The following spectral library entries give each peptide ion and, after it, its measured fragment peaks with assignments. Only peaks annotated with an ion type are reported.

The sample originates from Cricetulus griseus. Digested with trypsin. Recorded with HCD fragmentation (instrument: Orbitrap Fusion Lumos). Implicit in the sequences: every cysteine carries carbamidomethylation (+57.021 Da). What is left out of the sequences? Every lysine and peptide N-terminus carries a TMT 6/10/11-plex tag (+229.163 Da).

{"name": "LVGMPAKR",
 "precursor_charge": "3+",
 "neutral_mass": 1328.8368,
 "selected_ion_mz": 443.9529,
 "MZ": [158.09,175.12,230.17,315.26,342.22,343.25,350.74,414.33,416.26,442.32,494.30,499.34,515.35,526.36,578.37,578.87,586.39,602.39,603.42,630.38,683.44,700.47,770.48,798.47,831.51,871.50,888.53,970.57,987.60],
 "relInt": [0.087,0.600,1.000,0.237,0.100,0.388,0.079,0.045,0.036,0.201,0.191,0.661,0.068,0.052,0.034,0.036,0.140,0.158,0.038,0.286,0.266,0.164,0.028,0.040,0.035,0.064,0.154,0.034,0.110],
 "assignment": ["y1-17","y1","intact tag","a1","y4-17^2+","b1","y4^2+","a2","y5^2+","b2","y7^2+","b3","y2-17","internal PAK","b7^2+","b7^2+ isotope","y3-17","a4","y3","b4","y4-17","y4","a6","b6","y5","y6-17","y6","y7-17","y7"]}
Chance of being right: 0.99